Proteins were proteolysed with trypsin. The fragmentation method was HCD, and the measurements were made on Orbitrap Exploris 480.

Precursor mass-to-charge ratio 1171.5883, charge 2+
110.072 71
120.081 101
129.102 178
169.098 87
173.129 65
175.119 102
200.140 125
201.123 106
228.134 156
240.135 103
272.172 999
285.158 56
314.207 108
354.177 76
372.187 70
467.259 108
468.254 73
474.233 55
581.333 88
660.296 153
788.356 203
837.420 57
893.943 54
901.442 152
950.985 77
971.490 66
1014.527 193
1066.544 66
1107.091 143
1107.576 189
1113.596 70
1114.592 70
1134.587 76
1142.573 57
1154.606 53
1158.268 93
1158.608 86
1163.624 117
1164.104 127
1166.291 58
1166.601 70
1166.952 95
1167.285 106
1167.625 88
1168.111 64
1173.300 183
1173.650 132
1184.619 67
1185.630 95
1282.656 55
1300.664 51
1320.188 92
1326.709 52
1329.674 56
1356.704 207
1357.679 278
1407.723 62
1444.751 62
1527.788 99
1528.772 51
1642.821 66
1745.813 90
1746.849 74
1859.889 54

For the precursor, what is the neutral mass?
The calculation (m/z − 1.00728) × 2 returns 2341.162 Da.

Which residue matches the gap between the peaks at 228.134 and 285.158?
They sit 57.024 apart, and that matches glycine (G) (residue mass 57.021).

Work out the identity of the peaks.
y1 at 175.119; y2 at 272.172; y4 at 474.233; y6 at 660.296; y7 at 788.356; y8 at 901.442; y9 at 1014.527; y10 at 1113.596; y11 at 1184.619; b2 at 228.134; b3 at 285.158; b4 at 372.187; y11-18 at 1166.601; b4-18 at 354.177; b5-18 at 467.259; b5-17 at 468.254; b6-17 at 581.333; a2 at 200.140; int. SLL at 314.207; y10 isotope at 1114.592; y11 isotope at 1185.630

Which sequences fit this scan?
1) NIGSLLCDGIGDAVLIQGESDPR, 99%

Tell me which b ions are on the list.
b2, b3 and b4.

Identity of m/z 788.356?
The signal at m/z 788.356 is annotated y7: the last 7 residues (QGESDPR), charge 1+.

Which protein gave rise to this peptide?
4-hydroxy-3-methylbut-2-en-1-yl diphosphate synthase (flavodoxin) (ispG, B2UKT9), residues 445 to 467.